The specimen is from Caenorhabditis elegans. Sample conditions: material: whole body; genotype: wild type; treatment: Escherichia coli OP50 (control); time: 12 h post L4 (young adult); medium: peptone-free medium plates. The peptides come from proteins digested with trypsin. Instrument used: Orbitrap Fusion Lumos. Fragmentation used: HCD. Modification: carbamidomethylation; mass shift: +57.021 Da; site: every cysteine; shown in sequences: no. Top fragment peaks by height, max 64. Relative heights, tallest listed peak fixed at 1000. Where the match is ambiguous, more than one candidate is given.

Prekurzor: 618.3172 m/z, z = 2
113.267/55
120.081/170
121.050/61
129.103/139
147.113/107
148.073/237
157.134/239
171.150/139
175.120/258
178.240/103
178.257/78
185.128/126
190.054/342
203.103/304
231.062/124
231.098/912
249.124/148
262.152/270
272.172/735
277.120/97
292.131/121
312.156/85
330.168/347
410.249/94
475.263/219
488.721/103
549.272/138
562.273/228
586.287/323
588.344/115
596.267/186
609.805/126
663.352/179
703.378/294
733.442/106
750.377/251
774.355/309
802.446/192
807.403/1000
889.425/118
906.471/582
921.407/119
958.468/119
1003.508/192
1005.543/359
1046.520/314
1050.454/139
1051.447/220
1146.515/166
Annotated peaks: 120.08: F immonium, 129.10: y1-18, 147.11: y1, 203.10: a2, 231.10: b2, 312.16: b3-18, 330.17: b3, 609.81: p-17^2, 663.35: y6, 750.38: y7, 807.40: y8, 906.47: y9, 1005.54: y10
Best match: TEVVGSGPNTFK [99%]
Calculated mass: 1234.6194 Da; Intensity explained: 40%; Backbone bonds with an ion: 6 of 11; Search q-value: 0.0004; Protein: Vacuolar protein sorting-associated protein 26 (vps-26, O01258); Residues: 213-224; Measured neutral mass: 1234.620 Da; Residues the ladder does not order: T1-E2, G7-F11